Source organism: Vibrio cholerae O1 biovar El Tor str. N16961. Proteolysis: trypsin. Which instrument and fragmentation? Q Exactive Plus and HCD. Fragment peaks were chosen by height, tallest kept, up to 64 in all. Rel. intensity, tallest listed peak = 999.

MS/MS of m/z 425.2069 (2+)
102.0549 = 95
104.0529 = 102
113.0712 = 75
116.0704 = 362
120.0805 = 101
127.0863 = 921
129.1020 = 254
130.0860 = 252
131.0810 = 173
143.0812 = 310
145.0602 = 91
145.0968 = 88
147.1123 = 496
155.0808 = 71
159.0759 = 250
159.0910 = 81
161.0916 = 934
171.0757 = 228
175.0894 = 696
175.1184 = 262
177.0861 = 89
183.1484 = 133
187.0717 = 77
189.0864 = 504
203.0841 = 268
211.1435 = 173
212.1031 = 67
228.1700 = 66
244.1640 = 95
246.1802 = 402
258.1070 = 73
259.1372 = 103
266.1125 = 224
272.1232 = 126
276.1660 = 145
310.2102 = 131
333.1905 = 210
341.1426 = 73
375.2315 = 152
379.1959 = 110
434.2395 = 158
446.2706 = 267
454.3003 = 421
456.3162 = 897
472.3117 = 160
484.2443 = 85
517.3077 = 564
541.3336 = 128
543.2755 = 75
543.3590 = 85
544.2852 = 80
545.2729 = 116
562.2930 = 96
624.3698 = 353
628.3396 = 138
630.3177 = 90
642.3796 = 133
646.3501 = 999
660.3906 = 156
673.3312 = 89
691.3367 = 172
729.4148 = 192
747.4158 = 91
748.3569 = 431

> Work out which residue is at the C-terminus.
Lysine (K).

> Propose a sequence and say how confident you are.
TGEQTWK - 0.99

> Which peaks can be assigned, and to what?
102.0549 imm(E), 129.1020 y1-H2O, 130.0860 y1-NH3, 131.0810 a2, 147.1123 y1, 159.0759 b2, 159.0910 imm(W), 333.1905 y2, 434.2395 y3, 544.2852 y4-H2O, 545.2729 y4-NH3, 562.2930 y4, 673.3312 y5-H2O, 691.3367 y5, 748.3569 y6

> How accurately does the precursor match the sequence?
The m/z calculates to 425.2087, so the error is -4.2 ppm.